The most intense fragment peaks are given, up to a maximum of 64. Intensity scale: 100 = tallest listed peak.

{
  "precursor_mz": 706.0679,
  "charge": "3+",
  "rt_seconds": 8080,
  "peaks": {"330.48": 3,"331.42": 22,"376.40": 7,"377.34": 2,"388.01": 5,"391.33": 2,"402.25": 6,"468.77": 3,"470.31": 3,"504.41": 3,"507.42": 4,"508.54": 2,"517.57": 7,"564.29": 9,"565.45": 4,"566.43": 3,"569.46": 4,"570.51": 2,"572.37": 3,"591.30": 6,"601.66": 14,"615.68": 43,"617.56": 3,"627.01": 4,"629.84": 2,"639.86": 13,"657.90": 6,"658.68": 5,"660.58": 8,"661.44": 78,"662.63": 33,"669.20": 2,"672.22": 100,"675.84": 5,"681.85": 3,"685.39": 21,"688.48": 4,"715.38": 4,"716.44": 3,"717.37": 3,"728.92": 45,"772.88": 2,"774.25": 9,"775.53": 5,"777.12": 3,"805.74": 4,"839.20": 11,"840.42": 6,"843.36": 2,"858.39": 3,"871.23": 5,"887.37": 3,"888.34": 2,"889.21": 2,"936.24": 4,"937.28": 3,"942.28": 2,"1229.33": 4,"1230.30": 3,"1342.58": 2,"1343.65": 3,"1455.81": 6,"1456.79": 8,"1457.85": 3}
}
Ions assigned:
| m/z | ion |
|---|---|
| 376.40 | y1 +K(tmt) |
| 507.42 | y2 +M |
| 564.29 | y3 +G |
| 661.44 | y4 +P |
| 331.42 | y4++ |
| 639.86 | y10++ |
| 772.88 | y13++ +PP(ox)G |
| 402.25 | b2 +(tmt)-GD |
| 572.37 | b4 +P(ox)G |
| 468.77 | b8++ |
| 615.68 | b11++ +PPV |
| 1342.58 | b12 +I |
| 672.22 | b12++ |
| 1455.81 | b13 +L |
| 777.12 | b14++ +P |
| 377.34 | y1 13C |
| 565.45 | y3 13C |
| 662.63 | y4 13C |
Plausible peptides:
- (tmt)-GDP(ox)GPP(ox)GPPPVILPGMK(tmt) | 35%
- (tmt)-GDP(ox)GP(ox)PGPPPVILPGMK(tmt) | 35%
The fragments leave the site open.
Precursor neutral mass: 2115.182 Da

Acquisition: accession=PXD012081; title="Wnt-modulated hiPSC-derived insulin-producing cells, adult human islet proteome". Organism: Homo sapiens. Recorded for this sample: run type: fraction series; material: hiPSC-derived pancreatic endocrine cells and adult pancreatic islets (mixed in TMT pool); extract: basic pH reversed-phase peptide fraction. The proteins underwent trypsin digestion. Fragmentation: CID; instrument: Orbitrap Fusion. The fragment scans are low resolution (about ±0.5 m/z).